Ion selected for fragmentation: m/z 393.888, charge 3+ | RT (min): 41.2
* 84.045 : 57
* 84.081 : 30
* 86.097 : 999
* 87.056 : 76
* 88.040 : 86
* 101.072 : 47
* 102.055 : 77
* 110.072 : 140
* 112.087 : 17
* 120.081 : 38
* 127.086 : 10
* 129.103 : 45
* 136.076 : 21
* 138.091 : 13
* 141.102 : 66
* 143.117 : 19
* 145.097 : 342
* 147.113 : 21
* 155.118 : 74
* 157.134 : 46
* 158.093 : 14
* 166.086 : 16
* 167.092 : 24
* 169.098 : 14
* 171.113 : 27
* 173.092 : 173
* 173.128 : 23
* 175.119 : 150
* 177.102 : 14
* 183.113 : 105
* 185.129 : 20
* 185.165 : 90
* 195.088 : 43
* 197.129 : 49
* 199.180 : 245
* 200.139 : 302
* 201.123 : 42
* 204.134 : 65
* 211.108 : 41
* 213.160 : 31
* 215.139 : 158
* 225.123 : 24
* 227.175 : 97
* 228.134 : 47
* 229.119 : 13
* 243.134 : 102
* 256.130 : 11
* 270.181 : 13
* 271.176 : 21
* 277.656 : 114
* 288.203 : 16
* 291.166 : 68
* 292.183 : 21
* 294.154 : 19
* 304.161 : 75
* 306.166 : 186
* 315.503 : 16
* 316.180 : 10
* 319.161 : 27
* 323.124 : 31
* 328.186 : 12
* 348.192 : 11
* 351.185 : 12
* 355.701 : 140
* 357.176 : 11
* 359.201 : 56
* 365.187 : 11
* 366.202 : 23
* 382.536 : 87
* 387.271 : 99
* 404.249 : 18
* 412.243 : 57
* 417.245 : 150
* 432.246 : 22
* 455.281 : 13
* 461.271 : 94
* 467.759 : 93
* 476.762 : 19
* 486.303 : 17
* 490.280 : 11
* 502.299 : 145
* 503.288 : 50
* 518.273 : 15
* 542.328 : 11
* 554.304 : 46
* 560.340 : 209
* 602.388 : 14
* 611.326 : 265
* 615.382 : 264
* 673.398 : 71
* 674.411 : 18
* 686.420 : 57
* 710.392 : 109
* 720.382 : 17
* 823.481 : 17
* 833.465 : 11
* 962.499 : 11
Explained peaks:
86.097  L/I immonium
200.139  a2
611.326  y5
306.166  y5 2+
215.139  internal LE-CO
175.119  y1
417.245  y3
110.072  H immonium
355.701  y6 2+
277.656  y4 2+
710.392  y6
243.134  internal LE
467.759  y8-H2O 2+
185.165  internal LV-CO
102.055  E immonium
87.056  a1
304.161  y2
412.243  y7 2+
84.045  E-H2O immonium
228.134  b2
554.304  y4
195.088  internal GH
211.108  b2-NH3
213.160  internal LV
167.092  internal GH-CO
225.123  internal LE-H2O
294.154  internal VGH
476.762  y8 2+
823.481  y7
112.087  R-NH3 immonium
158.093  y1-NH3
270.181  internal LVG
357.176  b3
Best candidate: NLELVGHIER (99%)
Chemical formula: C51H86N16O16 | Intensity explained: 52% | Backbone bonds with an ion: 8 of 9 | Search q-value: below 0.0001 | Species: Myxococcus xanthus

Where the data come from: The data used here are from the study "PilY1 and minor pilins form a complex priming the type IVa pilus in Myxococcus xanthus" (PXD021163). Origin (species): Myxococcus xanthus DK 1622. Conditions of this sample: strain: DK1622 derivative. Protein digestion was performed with trypsin. The spectra were recorded on Q Exactive.